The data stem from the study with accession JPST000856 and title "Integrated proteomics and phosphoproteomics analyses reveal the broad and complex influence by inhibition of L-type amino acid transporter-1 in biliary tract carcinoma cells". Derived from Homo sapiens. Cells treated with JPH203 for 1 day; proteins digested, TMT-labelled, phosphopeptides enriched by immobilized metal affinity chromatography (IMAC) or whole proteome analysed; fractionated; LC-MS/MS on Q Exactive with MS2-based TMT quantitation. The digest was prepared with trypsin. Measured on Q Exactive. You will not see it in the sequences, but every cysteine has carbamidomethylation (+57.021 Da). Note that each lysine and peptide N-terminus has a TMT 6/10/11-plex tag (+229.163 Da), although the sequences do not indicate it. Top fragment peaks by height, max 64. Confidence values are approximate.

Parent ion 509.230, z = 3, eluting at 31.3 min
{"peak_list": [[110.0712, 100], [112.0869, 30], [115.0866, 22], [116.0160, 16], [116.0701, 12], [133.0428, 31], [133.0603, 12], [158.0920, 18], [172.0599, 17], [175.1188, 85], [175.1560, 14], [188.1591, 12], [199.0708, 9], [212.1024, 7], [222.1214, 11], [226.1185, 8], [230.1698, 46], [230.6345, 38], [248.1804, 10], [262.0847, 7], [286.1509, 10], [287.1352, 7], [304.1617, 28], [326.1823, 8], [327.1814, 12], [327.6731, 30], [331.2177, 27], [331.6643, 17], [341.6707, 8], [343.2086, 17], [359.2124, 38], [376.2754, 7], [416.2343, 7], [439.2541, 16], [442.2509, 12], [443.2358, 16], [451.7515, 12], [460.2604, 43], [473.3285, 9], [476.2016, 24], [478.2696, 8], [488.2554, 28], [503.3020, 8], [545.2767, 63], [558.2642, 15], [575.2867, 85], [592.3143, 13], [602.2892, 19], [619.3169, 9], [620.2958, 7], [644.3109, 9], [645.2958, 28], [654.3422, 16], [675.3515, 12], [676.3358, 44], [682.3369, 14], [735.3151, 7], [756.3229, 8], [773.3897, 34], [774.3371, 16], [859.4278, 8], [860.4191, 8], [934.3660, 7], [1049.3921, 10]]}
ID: ETN[Deamidated]CESDRER [0.99]
Mods: deamidation on N3; Explained intensity: 49%; Precursor neutral mass: 1524.668 Da
Ions assigned:
| m/z | ion |
|---|---|
| 175.12 | y1 |
| 304.16 | y2 |
| 230.63 | y3^2+ |
| 331.66 | y5^2+ |
| 476.20 | y7^2+ |
| 359.21 | b1 |
| 460.26 | b2 |
| 575.29 | b3 |
| 735.32 | b4 |
| 158.09 | y1-NH3 |
| 286.15 | y2-H2O |
| 287.14 | y2-NH3 |
| 443.24 | y3-NH3 |
| 222.12 | y3-NH3^2+ |
| 644.31 | y5-H2O |
| 645.30 | y5-NH3 |
| 774.34 | y6-NH3 |
| 442.25 | b2-H2O |
| 558.26 | b3-NH3 |
| 934.37 | b6-NH3 |
| 1049.39 | b7-NH3 |
| 331.22 | a1 |
| 112.09 | immonium R-NH3 |
| 133.04 | immonium C(cam) |
| 230.17 | tag ion |